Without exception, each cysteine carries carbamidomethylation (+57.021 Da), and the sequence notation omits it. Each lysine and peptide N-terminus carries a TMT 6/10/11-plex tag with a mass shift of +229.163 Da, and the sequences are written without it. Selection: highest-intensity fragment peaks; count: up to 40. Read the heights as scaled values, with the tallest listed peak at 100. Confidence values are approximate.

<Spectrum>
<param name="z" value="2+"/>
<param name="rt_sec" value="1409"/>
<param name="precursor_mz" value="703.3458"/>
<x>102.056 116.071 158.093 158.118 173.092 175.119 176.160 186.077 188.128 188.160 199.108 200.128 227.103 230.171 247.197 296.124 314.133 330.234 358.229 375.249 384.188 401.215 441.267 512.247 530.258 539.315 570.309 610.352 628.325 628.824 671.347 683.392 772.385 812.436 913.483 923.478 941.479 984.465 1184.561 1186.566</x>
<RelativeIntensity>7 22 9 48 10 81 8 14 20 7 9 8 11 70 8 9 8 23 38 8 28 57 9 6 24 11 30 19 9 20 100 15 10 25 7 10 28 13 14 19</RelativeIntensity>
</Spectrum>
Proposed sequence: QM[+15.9949]EIEEPER (0.99)
Chemical formula: C55[13C]4H97N14[15N]O22S
Mass error: +0.9 ppm
Share of listed intensity explained: 66%
From protein: Sodium channel protein type 4 subunit alpha (Scn4a, Q9ER60)
Location: 44-52
Protein's organism: Mus musculus
Explained peaks: 671.35 (parent-CH4SO++), 175.12 (y1+), 230.17 (tag ion), 401.22 (y3+), 358.23 (b1+), 570.31 (b3-CH4SO+), 384.19 (y3-NH3+), 941.48 (b6-CH4SO+), 812.44 (b5-CH4SO+), 530.26 (y4+), 330.23 (a1+), 683.39 (b4-CH4SO+), 984.47 (y8-CH4SO+), 772.39 (y6+), 441.27 (b2-CH4SO+), 158.09 (y1-NH3+), 102.06 (immonium E), 512.25 (y4-H2O+)

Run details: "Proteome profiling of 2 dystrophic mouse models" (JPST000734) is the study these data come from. Organism of origin: Mus musculus. Sample conditions: strain: C57BL/6 background; material: tibialis anterior muscle; health: mixed: healthy and Duchenne muscular dystrophy models; time: 16 weeks of age; multiplexed genotypes: wild type, mdx, mdx52 (3 mice each); fraction: IEF fraction 26. Proteolysis was carried out with trypsin. The measurements used Q Exactive as the mass spectrometer and HCD for fragmentation.